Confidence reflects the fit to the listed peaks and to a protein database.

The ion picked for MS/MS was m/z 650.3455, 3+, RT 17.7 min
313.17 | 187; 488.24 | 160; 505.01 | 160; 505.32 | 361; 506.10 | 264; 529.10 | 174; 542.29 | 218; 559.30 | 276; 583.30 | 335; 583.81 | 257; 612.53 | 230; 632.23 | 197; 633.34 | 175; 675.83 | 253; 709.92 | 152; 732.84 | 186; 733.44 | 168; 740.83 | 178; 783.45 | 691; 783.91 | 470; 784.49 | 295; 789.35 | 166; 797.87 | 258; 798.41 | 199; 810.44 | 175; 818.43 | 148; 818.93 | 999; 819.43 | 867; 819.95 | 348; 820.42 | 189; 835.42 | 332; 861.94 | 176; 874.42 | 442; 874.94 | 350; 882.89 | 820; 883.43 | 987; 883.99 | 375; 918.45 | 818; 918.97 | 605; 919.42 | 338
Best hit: LAQATQERTDLYAKQGR
Est. probability: 0.99
Formula: C82H137N27O28; Theoretical neutral mass: 1948.0126 Da; Precursor mass error: +1.0 ppm; Intensity explained: 36%; Backbone bonds with an ion: 8 of 16; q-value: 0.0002; Observed mass: 1948.015 Da; Residues the ladder does not order: Q6-D10, L11-Y12, K14-R17
Peak labels:
313.17 | 187 b3; 488.24 | 160 y4; 505.01 | 160 ?; 505.32 | 361 ?; 506.10 | 264 ?; 529.10 | 174 ?; 542.29 | 218 y5-NH3; 559.30 | 276 y5; 583.30 | 335 ?; 583.81 | 257 ?; 612.53 | 230 ?; 632.23 | 197 ?; 633.34 | 175 ?; 675.83 | 253 ?; 709.92 | 152 ?; 732.84 | 186 y12++; 733.44 | 168 ?; 740.83 | 178 ?; 783.45 | 691 y13++; 783.91 | 470 ?; 784.49 | 295 ?; 789.35 | 166 ?; 797.87 | 258 ?; 798.41 | 199 ?; 810.44 | 175 ?; 818.43 | 148 y7-NH3; 818.93 | 999 y14++; 819.43 | 867 ?; 819.95 | 348 ?; 820.42 | 189 ?; 835.42 | 332 y7; 861.94 | 176 ?; 874.42 | 442 ?; 874.94 | 350 ?; 882.89 | 820 ?; 883.43 | 987 y15++; 883.99 | 375 ?; 918.45 | 818 y16++; 918.97 | 605 ?; 919.42 | 338 ?

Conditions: The sample was taken from Homo sapiens. Streptavidin-agarose affinity purification of biotinylated proteins from one 15 cm dish; on-bead tryptic digestion; LC-MS/MS on LTQ Orbitrap with 45 or 60 min gradients; MaxQuant analysis. Sample details: strain: HEK293A; material: cells; genotype: co-transfected NTD-RRP1B and CTD-PP1g split TurboID; treatment: biotin labeling; time: 4 h biotin labeling; extract: streptavidin affinity purification, on-bead digestion. For digestion, trypsin was used. Measured on LTQ Orbitrap (HCD). MS2 resolution: low (0.5 m/z tolerance).